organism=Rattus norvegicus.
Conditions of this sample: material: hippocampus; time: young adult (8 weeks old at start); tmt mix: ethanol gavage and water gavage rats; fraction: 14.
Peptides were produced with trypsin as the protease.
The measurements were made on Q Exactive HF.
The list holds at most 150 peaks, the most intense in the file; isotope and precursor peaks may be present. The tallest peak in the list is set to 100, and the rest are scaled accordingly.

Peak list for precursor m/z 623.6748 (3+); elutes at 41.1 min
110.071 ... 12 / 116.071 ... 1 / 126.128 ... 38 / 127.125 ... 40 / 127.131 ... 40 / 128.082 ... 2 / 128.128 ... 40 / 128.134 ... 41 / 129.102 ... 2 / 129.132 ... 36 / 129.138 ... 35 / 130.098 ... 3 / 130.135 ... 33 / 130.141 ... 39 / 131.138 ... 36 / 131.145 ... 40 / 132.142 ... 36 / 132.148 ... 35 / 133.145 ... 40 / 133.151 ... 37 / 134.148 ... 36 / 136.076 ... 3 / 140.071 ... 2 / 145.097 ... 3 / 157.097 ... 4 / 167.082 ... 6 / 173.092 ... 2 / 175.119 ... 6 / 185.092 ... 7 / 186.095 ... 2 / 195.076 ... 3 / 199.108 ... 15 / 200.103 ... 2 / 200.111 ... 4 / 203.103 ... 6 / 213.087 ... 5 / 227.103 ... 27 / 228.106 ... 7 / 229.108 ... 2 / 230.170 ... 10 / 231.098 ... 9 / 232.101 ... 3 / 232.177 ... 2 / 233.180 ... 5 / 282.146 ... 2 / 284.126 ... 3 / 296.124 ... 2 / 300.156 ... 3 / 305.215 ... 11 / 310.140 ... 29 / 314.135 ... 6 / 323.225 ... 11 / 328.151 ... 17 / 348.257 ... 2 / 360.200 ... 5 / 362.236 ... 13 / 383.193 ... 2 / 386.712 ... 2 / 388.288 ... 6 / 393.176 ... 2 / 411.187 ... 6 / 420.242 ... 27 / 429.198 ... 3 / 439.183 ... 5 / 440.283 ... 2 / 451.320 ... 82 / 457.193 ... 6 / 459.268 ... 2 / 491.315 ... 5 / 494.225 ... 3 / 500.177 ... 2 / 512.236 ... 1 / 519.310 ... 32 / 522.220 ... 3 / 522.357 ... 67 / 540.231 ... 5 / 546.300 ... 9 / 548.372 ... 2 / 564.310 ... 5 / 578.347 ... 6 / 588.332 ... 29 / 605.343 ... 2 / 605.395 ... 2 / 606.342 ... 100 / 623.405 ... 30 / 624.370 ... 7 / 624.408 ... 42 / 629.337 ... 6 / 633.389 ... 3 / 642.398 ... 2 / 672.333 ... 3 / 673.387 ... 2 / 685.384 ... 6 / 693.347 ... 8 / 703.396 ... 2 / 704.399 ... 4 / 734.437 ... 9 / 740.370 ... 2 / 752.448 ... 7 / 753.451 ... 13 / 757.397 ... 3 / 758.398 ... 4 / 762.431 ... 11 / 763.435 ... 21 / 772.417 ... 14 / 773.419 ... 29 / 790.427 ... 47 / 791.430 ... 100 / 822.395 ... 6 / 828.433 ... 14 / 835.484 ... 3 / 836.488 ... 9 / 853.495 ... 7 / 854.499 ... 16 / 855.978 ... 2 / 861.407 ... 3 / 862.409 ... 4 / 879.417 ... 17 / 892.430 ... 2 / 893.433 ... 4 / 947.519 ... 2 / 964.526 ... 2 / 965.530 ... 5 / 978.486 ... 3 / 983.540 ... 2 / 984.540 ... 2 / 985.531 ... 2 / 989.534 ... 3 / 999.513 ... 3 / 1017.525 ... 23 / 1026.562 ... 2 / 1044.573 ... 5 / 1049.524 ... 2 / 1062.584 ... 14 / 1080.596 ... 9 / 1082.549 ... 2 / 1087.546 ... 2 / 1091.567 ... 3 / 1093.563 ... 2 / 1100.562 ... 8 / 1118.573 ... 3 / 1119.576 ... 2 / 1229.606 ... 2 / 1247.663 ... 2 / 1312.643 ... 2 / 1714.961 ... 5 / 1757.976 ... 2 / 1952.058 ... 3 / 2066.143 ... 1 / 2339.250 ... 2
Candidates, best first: {"(tmtpro)-DVSPSPETETAK(tmtpro)": "high"}
Modified residues: a TMTpro tag on the N-terminus and a TMTpro tag on K12
Molecular formula: C68[13C]14H135N15[15N]4O29
Backbone bonds with an ion: 9 of 11
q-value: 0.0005
Source protein: Microtubule-associated protein 4 (Map4, Q5M7W5)
Location: 518-529
Precursor neutral mass: 1868.003 Da
Order not fixed by the main ion series: P6-E7, E9-T10
Explained peaks: 451.320 y1, 522.357 y2, 752.448 y4, 853.495 y5, 420.242 b1, 519.310 b2, 606.342 b3, 703.396 b4, 790.427 b5, 605.395 y3-18, 734.437 y4-18, 835.484 y5-18, 964.526 y6-18, 588.332 b3-18, 685.384 b4-18, 772.417 b5-18, 491.315 a2, 578.347 a3, 762.431 a5, 145.097 TA-28 internal, 157.097 SP-28 internal, 167.082 SP-18 internal, 173.092 TA internal, 185.092 SP internal, 199.108 PE-28 internal, 203.103 ET-28 internal, 213.087 ET-18 internal, 227.103 PE internal, 231.098 ET internal, 282.146 PSP internal, 296.124 SPE-18 internal, 310.140 PET-18 internal, 314.135 SPE internal, 328.151 PET internal, 411.187 PSPE internal, 457.193 PETE internal, 512.236 PSPET internal, 305.215 tag ion, 126.128 tag reporter, 127.125 tag reporter, 127.131 tag reporter, 128.128 tag reporter, 128.134 tag reporter, 129.132 tag reporter, 129.138 tag reporter, 130.135 tag reporter, 130.141 tag reporter, 131.138 tag reporter, 131.145 tag reporter, 132.142 tag reporter, 132.148 tag reporter, 133.145 tag reporter, 133.151 tag reporter, 134.148 tag reporter, 186.095 SP internal isotope, 200.111 PE-28 internal isotope, 228.106 PE internal isotope, 229.108 PE internal 2nd isotope, 232.101 ET internal isotope